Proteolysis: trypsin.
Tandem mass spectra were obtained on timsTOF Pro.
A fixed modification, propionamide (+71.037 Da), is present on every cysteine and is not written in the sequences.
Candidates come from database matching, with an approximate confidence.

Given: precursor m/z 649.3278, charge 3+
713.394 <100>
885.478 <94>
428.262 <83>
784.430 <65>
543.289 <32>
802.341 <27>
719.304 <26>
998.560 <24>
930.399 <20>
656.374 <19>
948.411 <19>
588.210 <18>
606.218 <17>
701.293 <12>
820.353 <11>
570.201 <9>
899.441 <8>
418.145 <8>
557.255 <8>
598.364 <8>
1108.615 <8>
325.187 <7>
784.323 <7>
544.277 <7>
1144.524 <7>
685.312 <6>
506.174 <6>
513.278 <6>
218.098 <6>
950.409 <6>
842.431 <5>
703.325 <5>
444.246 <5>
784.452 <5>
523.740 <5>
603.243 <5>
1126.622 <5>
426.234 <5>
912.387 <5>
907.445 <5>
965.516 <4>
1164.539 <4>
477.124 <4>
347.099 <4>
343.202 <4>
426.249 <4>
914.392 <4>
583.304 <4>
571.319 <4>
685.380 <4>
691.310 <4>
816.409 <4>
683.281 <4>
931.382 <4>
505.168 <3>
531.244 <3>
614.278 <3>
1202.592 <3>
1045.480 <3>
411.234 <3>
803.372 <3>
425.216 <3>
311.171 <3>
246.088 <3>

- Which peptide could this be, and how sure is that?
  {"ACGDSTLTQITAGLDPVGR": "confident"}

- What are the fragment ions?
  - 713.394: y7
- 885.478: y9
- 428.262: y4
- 784.430: y8
- 543.289: y5
- 802.341: b8-H2O
- 719.304: b7
- 998.560: y10
- 930.399: b9-H2O
- 656.374: y6
- 948.411: b9
- 588.210: b6-H2O
- 606.218: b6
- 701.293: b7-H2O
- 820.353: b8
- 1108.615: y11-H2O
- 1144.524: b11-H2O
- 218.098: a2
- 842.431: y17-NH3++
- 444.246: TLTQ internal
- 1126.622: y11
- 691.310: a7
- 931.382: b9-NH3
- 505.168: b5
- 411.234: y4-NH3
- 246.088: b2

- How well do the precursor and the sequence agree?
  The calculated value is m/z 649.3264, and the resulting error is +2.1 ppm.

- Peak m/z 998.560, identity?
  You are looking at y10 at m/z 998.560, which corresponds to the last 10 residues (ITAGLDPVGR), charge 1+.

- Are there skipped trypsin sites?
  The peptide contains none.